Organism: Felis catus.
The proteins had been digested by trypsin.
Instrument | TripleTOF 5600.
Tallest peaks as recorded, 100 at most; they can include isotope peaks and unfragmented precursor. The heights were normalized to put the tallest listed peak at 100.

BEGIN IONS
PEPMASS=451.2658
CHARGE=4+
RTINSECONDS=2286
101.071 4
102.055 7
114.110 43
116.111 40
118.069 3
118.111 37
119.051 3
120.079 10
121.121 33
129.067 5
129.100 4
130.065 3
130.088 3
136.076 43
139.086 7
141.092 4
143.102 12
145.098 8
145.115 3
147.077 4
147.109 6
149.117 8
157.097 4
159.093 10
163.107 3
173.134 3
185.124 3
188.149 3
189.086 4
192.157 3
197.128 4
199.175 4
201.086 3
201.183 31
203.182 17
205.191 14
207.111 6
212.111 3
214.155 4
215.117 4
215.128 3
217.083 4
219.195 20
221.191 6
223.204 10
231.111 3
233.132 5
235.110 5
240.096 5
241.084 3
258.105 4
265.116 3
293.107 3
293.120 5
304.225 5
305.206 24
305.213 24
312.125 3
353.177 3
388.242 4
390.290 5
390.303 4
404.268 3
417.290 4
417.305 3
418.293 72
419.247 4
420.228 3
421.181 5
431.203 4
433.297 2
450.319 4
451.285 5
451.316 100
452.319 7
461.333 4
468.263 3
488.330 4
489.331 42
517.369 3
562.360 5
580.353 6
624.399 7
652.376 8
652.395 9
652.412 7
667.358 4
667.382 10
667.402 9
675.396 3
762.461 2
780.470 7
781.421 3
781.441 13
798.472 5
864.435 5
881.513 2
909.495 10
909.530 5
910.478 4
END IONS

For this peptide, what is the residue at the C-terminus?
Lysine (K).

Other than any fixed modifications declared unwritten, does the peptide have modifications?
Yes, it carries an iTRAQ 8-plex tag on the N-terminus and an iTRAQ 8-plex tag on K10.

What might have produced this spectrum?
[+304.2054]-LAYEQILSEK[+304.2054] [0.99]

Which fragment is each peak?
- 418.293: b1
- 136.076: immonium Y
- 114.110: tag reporter
- 489.331: b2
- 116.111: tag reporter
- 118.111: tag reporter
- 121.121: tag reporter
- 305.213: whole tag
- 781.441: b4
- 909.495: b5
- 652.395: b3
- 667.402: y3
- 102.055: immonium E
- 780.470: y4
- 624.399: a3
- 580.353: y2
- 390.303: a1
- 101.071: immonium Q
- 461.333: a2
- 762.461: y4-H2O

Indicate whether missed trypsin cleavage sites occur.
No missed cleavages.

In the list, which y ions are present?
y2, y3 and y4.

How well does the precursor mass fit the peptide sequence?
Compared with the calculated m/z (451.2684), the error amounts to -5.9 ppm.